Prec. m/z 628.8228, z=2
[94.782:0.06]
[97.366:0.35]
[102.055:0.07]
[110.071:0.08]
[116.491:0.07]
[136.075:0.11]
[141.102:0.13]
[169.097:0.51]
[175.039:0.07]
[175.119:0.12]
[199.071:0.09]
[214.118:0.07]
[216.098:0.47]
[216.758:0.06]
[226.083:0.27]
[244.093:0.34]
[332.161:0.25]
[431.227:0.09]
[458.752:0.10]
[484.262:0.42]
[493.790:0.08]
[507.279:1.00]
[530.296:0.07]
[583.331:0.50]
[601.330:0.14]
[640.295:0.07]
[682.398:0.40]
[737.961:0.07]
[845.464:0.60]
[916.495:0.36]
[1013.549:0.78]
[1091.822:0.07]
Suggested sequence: NEPAYVVHTAR
Estimated probability: 99%
Modified residues: none | Chemical formula: C55H85N17O17 | Mass error: +0.1 ppm | Share of listed intensity explained: 85% | Bond coverage: 7 of 10 | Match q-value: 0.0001 | Protein match: Hydrolase, TatD family (Pden_2146, A1B3Z4) | Residues: 225-235 | Organism: Paracoccus denitrificans | Observed mass: 1255.631 Da
Peak labels: y1 (175.119), y4 (484.262), y5 (583.331), y6 (682.398), y7 (845.464), y8 (916.495), y8^2+ (458.752), y9 (1013.549), y9^2+ (507.279), b2 (244.093), b2-H2O (226.083), a2 (216.098), int. PA-CO (141.102), int. PA (169.097), int. PAY (332.161), int. PAYV (431.227), int. PAYVV (530.296), imm. E (102.055), imm. H (110.071), imm. Y (136.075)

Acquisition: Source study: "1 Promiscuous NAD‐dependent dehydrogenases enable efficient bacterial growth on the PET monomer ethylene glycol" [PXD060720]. Sampled organism(s): Paracoccus denitrificans SD1. The digestion used trypsin. For these measurements the instrument was Orbitrap Exploris 480 and fragmentation was done by HCD.